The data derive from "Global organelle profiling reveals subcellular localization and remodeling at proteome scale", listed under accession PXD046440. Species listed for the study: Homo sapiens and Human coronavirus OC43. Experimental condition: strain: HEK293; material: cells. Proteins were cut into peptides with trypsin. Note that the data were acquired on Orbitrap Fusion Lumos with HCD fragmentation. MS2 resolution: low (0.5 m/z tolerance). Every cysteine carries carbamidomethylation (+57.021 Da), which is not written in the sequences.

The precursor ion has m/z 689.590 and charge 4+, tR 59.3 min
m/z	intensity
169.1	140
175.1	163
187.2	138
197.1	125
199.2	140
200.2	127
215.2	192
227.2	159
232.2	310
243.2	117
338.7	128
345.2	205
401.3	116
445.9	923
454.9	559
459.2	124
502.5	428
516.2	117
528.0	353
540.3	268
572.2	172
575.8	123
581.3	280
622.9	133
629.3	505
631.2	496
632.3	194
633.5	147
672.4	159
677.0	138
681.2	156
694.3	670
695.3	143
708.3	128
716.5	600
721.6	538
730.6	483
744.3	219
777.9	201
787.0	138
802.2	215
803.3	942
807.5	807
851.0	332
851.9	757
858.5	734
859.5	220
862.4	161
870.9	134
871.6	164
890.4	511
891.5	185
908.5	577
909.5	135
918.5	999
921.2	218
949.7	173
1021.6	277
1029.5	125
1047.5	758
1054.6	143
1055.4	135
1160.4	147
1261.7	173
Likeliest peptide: unknown